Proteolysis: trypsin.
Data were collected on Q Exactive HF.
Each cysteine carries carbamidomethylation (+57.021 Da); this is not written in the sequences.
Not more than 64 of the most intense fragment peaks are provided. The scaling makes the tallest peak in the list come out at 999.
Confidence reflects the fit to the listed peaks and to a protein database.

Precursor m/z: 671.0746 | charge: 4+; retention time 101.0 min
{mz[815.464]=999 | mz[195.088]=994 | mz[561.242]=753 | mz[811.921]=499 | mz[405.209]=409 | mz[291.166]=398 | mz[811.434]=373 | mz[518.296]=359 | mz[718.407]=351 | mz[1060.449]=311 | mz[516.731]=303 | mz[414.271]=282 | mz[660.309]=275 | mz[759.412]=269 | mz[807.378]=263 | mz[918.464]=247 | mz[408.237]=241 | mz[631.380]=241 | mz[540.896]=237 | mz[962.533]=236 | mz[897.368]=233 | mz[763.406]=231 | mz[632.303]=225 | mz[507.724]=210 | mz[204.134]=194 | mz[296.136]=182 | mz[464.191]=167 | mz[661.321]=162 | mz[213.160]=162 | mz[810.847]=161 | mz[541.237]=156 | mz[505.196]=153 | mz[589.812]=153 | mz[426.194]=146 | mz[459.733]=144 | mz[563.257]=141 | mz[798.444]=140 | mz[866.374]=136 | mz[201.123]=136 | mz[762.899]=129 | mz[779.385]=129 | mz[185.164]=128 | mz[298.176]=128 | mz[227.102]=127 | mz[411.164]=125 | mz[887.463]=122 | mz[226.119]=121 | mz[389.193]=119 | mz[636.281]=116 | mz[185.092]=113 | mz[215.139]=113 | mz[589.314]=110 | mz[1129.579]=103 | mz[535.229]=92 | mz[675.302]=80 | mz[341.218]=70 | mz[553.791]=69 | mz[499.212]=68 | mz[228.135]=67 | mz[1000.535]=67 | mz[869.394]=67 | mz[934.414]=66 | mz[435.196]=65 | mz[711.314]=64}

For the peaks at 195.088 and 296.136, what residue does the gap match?
The gap comes to 101.048. The residue that fits is threonine (T), residue mass 101.048.

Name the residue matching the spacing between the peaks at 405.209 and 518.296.
The interval measures 113.087 and matches leucine or isoleucine (L/I), residue mass 113.084.

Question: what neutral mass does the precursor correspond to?
From (m/z − 1.00728) × 4 we get 2680.269 Da.

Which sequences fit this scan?
GHTDKDGWYPPGHGDVFPSLLNSGK
Probability: 0.99

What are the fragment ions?
m/z 185.092: PS internal
m/z 195.088: b2
m/z 201.123: SL internal
m/z 204.134: y2
m/z 228.135: LN internal
m/z 291.166: y3
m/z 296.136: b3
m/z 298.176: PSL internal
m/z 341.218: LLN internal
m/z 389.193: PPGH internal
m/z 405.209: y4
m/z 408.237: y8^2
m/z 411.164: b4
m/z 464.191: PGHGD internal
m/z 518.296: y5
m/z 540.896: b15^3
m/z 561.242: PPGHGD internal
m/z 563.257: PGHGDV internal
m/z 631.380: y6
m/z 636.281: b6-H2O
m/z 711.314: b7
m/z 718.407: y7
m/z 762.899: y15^2
m/z 763.406: y15^2 13C
m/z 798.444: y8-NH3
m/z 810.847: b15^2
m/z 811.434: y16^2
m/z 815.464: y8
m/z 962.533: y9
m/z 1060.449: b9